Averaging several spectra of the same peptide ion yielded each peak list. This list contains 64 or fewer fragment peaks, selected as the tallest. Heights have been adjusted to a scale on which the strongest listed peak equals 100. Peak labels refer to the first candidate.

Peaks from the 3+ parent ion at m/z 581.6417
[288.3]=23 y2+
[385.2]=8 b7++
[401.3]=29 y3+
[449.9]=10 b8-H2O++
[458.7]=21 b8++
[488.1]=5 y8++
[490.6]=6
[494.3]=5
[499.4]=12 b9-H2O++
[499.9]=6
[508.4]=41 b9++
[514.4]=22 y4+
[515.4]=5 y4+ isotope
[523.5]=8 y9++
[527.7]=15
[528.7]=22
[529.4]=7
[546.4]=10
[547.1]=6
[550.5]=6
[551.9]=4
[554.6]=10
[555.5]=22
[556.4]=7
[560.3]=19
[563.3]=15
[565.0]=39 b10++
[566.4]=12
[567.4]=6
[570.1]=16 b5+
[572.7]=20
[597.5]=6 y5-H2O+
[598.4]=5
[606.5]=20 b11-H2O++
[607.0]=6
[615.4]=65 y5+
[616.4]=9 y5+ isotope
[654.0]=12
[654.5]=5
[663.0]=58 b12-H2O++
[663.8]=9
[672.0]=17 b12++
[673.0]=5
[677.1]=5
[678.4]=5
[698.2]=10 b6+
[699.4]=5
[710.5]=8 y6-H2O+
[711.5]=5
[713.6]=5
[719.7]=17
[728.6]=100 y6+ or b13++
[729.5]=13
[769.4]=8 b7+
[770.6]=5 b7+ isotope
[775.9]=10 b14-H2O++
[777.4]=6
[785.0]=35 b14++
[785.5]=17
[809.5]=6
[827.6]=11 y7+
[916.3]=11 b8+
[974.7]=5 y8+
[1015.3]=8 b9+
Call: HDSETQAM[Oxidation]VLTLLLR - 99%
Modified residues: oxidation on M8 | Chemical formula: C74H127N21O25S | Intensity explained: 66% | Cleavages seen: 10 of 14 | Organism: Schizosaccharomyces pombe

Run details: Species sampled: Schizosaccharomyces pombe. Fragmentation method: CID. Expect fragment mass errors of up to 0.5 m/z.